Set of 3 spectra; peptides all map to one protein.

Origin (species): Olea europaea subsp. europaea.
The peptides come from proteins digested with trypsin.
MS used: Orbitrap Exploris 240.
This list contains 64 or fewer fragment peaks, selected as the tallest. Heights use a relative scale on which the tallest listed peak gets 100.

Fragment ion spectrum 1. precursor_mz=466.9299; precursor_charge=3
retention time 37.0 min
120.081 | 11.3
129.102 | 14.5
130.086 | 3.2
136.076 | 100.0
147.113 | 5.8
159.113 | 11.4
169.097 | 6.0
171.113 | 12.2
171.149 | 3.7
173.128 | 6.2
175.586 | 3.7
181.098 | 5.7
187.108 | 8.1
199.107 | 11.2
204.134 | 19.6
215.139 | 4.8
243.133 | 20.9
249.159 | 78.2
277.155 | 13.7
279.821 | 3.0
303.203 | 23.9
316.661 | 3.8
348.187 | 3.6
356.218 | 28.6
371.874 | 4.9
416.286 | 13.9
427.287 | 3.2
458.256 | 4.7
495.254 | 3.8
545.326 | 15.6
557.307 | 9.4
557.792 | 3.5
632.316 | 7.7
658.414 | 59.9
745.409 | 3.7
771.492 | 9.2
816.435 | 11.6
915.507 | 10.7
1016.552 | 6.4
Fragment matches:
- y1, 147.113
- y2, 204.134
- y4, 348.187
- y5, 495.254
- y6, 632.316
- y6++, 316.661
- y7, 745.409
- y8, 816.435
- y9, 915.507
- y9++, 458.256
- y10, 1016.552
- y11++, 557.307
- y11+++, 371.874
- b2, 187.108
- y1-H2O, 129.102
- y1-NH3, 130.086
- b2-H2O, 169.097
- a2, 159.113
- imm. F, 120.081
First choice: VSVPTVALHFSGGK (high, 99%)

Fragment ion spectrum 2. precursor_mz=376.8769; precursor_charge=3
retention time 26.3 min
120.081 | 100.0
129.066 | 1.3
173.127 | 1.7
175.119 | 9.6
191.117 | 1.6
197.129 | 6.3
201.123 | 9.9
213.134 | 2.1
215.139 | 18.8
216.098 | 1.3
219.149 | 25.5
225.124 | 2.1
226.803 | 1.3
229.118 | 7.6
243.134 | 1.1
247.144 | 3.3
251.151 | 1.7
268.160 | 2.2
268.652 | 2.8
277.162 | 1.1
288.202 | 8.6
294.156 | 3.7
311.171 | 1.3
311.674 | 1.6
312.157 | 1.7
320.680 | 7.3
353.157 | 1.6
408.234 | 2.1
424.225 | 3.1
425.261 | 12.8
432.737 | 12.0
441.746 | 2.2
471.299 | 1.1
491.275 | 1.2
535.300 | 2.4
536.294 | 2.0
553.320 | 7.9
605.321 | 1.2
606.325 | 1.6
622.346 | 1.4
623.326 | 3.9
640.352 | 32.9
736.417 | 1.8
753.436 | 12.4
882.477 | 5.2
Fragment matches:
- y1, 175.119
- y2, 288.202
- y3, 425.261
- y3++, 213.134
- y4, 553.320
- y4++, 277.162
- y5, 640.352
- y5++, 320.680
- y6, 753.436
- y7, 882.477
- y7++, 441.746
- y8++, 491.275
- b2, 247.144
- y3-NH3, 408.234
- y4-NH3, 536.294
- y4-NH3++, 268.652
- y5-H2O, 622.346
- y5-NH3, 623.326
- y5-H2O++, 311.674
- y7-H2O++, 432.737
- a2, 219.149
- int(LS-CO), 173.127
- int(LS), 201.123
- int(EL-CO), 215.139
- int(SQ), 216.098
- int(EL-H2O), 225.124
- int(VE), 229.118
- int(EL), 243.134
- int(HL), 251.151
- int(SQH), 353.157
- imm. F, 120.081
First choice: FVELSQHLR (high, 99%)

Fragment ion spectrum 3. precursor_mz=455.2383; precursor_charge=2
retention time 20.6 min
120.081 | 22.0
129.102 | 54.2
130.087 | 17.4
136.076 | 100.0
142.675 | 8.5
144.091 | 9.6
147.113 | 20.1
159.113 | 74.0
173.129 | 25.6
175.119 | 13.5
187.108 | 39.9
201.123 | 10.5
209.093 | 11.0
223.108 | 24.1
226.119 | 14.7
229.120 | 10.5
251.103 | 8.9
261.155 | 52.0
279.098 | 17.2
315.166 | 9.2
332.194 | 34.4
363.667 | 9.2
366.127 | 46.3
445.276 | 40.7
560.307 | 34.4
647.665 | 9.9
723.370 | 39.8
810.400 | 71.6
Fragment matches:
- y1, 147.113
- y2, 261.155
- y3, 332.194
- y4, 445.276
- y5, 560.307
- y6, 723.370
- y7, 810.400
- b2, 187.108
- y1-H2O, 129.102
- y1-NH3, 130.087
- y3-NH3, 315.166
- a2, 159.113
- int(DL-CO), 201.123
- int(SY-CO), 223.108
- int(DL), 229.120
- int(SY), 251.103
- int(YD), 279.098
- imm. Y, 136.076
First choice: VSYDLANK (high, 99%)

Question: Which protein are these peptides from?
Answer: ASPARTIC PROTEASE IN GUARD CELL 1-like (OLEA9_A087094, A0A8S0S7R2).

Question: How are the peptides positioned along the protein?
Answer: FVELSQHLR (383-391), VSVPTVALHFSGGK (411-424), VSYDLANK (467-474).

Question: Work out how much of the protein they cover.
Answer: Sequence coverage is 6% (31 of 483 residues).